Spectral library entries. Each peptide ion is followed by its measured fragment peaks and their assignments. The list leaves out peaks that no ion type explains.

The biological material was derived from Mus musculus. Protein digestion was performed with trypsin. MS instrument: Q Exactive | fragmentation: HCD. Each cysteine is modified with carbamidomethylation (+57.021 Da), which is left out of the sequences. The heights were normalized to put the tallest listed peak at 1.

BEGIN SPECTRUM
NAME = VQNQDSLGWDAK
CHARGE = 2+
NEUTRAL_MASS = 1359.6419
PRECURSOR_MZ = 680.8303
| mz | Abund | ion |
| ----- | ----- | ----- |
| 101.0715 | 0.088 | imm(Q) |
| 129.1023 | 0.259 | y(1)-H2O |
| 130.0865 | 0.078 | y(1)-NH3 |
| 147.1124 | 0.216 | y(1) |
| 159.0917 | 0.058 | imm(W) |
| 187.0718 | 0.043 | int(DA) |
| 200.1406 | 0.096 | a(2) |
| 211.1074 | 0.583 | b(2)-NH3 |
| 218.1498 | 0.529 | y(2) |
| 228.1343 | 0.989 | b(2) |
| 243.1091 | 0.303 | int(QN) |
| 325.1521 | 0.050 | b(3)-NH3 |
| 333.1762 | 0.395 | y(3) |
| 342.1781 | 0.155 | b(3) |
| 359.1357 | 0.063 | int(GWD) |
| 519.2549 | 0.200 | y(4) |
| 576.2768 | 0.771 | y(5) |
| 622.2859 | 0.210 | y(11)-H2O^2 |
| 689.3586 | 0.206 | y(6) |
| 776.3948 | 0.398 | y(7) |
| 891.4191 | 0.570 | y(8) |
| 1001.4701 | 0.055 | y(9)-H2O |
| 1002.4491 | 0.161 | y(9)-NH3 |
| 1019.4702 | 0.163 | y(9) |
| 1116.4897 | 0.164 | y(10)-NH3 |
| 1133.5245 | 1.000 | y(10) |
END SPECTRUM
Assignment confidence: 99%

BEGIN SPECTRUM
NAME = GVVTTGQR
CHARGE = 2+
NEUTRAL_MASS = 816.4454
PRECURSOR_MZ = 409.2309
| mz | Abund | ion |
| ----- | ----- | ----- |
| 72.0815 | 1.000 | imm(V) |
| 74.0608 | 0.034 | imm(T) |
| 84.0454 | 0.021 | imm(Q-NH3) |
| 101.0714 | 0.037 | imm(Q) |
| 129.1024 | 0.512 | a(2) |
| 157.0973 | 0.231 | b(2) |
| 157.1072 | 0.011 | y(1)-H2O |
| 173.1287 | 0.073 | int(VT-CO) |
| 175.1193 | 0.093 | y(1) |
| 183.1134 | 0.016 | int(VT-H2O) |
| 186.0877 | 0.023 | int(GQ) |
| 201.1233 | 0.066 | int(VT) |
| 256.1651 | 0.055 | b(3) |
| 322.1799 | 0.025 | y(6)-H2O^2 |
| 343.1742 | 0.016 | y(3)-NH3 |
| 360.1988 | 0.101 | y(3) |
| 461.2468 | 0.196 | y(4) |
| 562.2944 | 0.299 | y(5) |
| 661.3635 | 0.125 | y(6) |
END SPECTRUM
Assignment confidence: 85%

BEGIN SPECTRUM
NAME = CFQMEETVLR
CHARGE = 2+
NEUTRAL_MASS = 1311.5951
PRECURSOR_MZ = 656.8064
| mz | Abund | ion |
| ----- | ----- | ----- |
| 101.0715 | 0.369 | imm(Q) |
| 120.0810 | 1.000 | imm(F) |
| 133.0430 | 0.226 | a(1) |
| 175.1190 | 0.458 | y(1) |
| 280.1110 | 0.960 | a(2) |
| 308.1041 | 0.225 | b(2) |
| 419.1389 | 0.190 | b(3)-NH3 |
| 436.1638 | 0.222 | b(3) |
| 488.3191 | 0.136 | y(4) |
| 617.3578 | 0.136 | y(5) |
| 746.4011 | 0.428 | y(6) |
| 877.4402 | 0.741 | y(7) |
| 1005.4988 | 0.568 | y(8) |
END SPECTRUM
Assignment confidence: 99%